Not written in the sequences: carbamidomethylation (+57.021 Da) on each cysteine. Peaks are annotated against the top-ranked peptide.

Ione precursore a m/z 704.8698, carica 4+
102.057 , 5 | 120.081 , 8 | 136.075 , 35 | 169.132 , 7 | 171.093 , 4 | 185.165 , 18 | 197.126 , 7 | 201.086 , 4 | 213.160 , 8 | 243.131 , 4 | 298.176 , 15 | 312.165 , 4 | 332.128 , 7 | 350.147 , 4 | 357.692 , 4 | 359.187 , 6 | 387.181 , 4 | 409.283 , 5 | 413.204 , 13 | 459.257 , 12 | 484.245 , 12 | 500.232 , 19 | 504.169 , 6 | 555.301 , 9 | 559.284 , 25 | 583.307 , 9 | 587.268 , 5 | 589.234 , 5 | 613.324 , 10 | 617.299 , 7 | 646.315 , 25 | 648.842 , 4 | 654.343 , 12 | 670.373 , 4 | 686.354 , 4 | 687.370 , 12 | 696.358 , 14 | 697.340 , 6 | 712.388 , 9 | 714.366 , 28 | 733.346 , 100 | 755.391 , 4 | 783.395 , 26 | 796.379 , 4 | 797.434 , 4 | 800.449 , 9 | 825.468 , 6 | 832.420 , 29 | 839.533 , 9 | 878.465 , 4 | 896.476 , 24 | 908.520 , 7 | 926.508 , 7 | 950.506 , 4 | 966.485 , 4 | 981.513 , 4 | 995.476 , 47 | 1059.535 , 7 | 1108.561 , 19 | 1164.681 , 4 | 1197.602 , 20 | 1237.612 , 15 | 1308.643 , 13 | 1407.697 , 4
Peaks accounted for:
y5 559.284
y6 +S 646.315
y7 +S 733.346
y8 +V 832.420
y9 +Y 995.476
y10 +I 1108.561
y11 +E 1237.612
y12 +A 1308.643
y13 +V 1407.697
b2 +VL 213.160
b4 +PV 409.283
b7 +TSD 712.388
b8 +L 825.468
b9 +T 926.508
b9-H2O 908.520
a2 185.165
internal PV-CO 169.132
internal PV 197.126
internal AE 201.086
internal PVT 298.176
internal PVTD 413.204
internal PVTSD 500.232
internal PVTDAV 583.307
immonium Y 136.075
Candidate peptides: {"VLPVTSDLTPVTDAVAEIYVSSPSEAR": "confident"}
Formula: C124H202N30O44
Calculated mass: 2815.4491 Da
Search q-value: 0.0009
From protein: TEP1-F (Q8IT76)
Location: 144-170
Order not shown by the fragments: V1-L2, P3-V4, T5-D7, P10-A14, P23-R27

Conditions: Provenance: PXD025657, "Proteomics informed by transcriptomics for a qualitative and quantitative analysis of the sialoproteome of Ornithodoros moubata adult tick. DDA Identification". Species sampled: Ornithodoros moubata. Saliva of adult Ornithodoros moubata ticks was analysed separately for females and males to characterise the salivary proteome. Three biological replicate saliva pools per sex were run by label-free DDA LC-MS/MS. Sample details: material: saliva; time: adult. Enzyme used for proteolysis: trypsin. Which instrument? TripleTOF 6600.